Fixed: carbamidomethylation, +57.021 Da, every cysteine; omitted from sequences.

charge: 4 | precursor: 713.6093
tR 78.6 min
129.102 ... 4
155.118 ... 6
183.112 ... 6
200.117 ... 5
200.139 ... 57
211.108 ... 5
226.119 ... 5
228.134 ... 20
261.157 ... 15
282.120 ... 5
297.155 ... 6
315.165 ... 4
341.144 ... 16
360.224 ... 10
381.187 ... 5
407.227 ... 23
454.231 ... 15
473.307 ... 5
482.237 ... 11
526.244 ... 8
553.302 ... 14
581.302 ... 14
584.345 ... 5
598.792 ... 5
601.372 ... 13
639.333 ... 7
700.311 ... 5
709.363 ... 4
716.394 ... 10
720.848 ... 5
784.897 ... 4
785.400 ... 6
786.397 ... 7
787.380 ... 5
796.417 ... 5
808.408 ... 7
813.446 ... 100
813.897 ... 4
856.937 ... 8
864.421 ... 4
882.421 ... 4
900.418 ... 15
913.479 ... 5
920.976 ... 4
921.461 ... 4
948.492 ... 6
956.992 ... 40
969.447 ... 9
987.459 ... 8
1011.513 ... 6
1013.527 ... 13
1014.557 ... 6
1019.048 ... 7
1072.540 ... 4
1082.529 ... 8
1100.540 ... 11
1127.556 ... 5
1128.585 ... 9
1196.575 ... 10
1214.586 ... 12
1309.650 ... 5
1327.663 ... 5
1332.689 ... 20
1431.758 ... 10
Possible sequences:
* KYHQFIVECHGNTLLPQFLGMYR - probable, 90%
Precursor error: -0.6 ppm; Explained intensity: 7%; Protein: Phosphatidylinositol 5-phosphate 4-kinase type-2 beta (Pip4k2b, O88377); Residues: 166-188; Protein's organism: Rattus norvegicus; Order not fixed by the main ion series: K1-H3, Q4-L14, P16-Q17, G20-R23
Peak labels:
526.244: y4
639.333: y5 +L
786.397: y6 +F
1011.513: y8 +PQ
808.408: y20+++
864.421: b14++
920.976: b15++ +L
709.363: precursor-NH3++++
Probable second peptide in the scan: NLSLSGHVGFDSLPDQLVNK (3+, m/z 714.04): b2 228.134, y2 261.157, b3 315.165, y3 360.224, y4 473.307, y5 601.372, y6 716.394, y7 813.446, b11 1127.556, b12 1214.586, b13 1327.663, y12 1332.689, y13 1431.758

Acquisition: The biological material was derived from Rattus norvegicus. The proteins had been digested by trypsin. Which instrument and fragmentation? Orbitrap Exploris 480 and HCD.